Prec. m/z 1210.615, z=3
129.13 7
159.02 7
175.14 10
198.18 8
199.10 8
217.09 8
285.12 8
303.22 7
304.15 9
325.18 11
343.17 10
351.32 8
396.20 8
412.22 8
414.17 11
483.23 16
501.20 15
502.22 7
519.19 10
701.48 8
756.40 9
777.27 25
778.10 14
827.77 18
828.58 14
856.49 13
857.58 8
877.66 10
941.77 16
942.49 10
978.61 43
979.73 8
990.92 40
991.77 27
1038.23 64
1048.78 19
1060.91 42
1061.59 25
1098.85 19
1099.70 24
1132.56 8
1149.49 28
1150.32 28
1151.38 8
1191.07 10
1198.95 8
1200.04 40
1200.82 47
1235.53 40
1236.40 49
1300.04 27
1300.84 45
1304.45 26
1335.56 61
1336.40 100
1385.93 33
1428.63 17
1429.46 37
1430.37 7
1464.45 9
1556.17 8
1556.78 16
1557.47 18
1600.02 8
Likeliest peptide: GSASESPSASVAEATTTDVQVTPTALLQ[Deamidated]LDREQIR
Reliability: 65%
Alternative assignments: GSASESPSASVAEATTTDVQ[Deamidated]VTPTALLQLDREQIR (10%); GSASESPSASVAEATTTDVQVTPTALLQLDREQ[Deamidated]IR (10%)
The fragments leave the site open.
Protein match: Ribosomal L1 domain-containing protein 1 (Rsl1d1, Q8BVY0)
Annotated peaks (top candidate):
1038.23 y29+++
1335.56 y24++
1200.04 y21++
1235.53 y22++
990.92 y17++
1149.49 y20++
1300.04 y23++
1098.85 y19++
1048.78 y18++
1428.63 y26++
941.77 y16++
1556.78 y29++
501.20 b6-H2O
414.17 b5-H2O
519.19 b6
877.66 y15++
942.49 b11-H2O
175.14 y1
1464.45 y27++
756.40 b9-H2O
1600.02 y30++
285.12 b4-H2O
701.48 y5
351.32 y5++
1132.56 a13
198.18 b3-H2O
303.22 b4

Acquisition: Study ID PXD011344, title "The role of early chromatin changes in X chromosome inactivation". Sample origin: Mus musculus. Sample details: strain: TX1072 female embryonic stem cell line or derived clone; material: embryonic stem cell nuclear extract; extract: anti-FLAG immunoprecipitation, on-bead digest. Digested with trypsin. MS instrument: Orbitrap Fusion | fragmentation: HCD. Fragment tolerance: 0.5 m/z.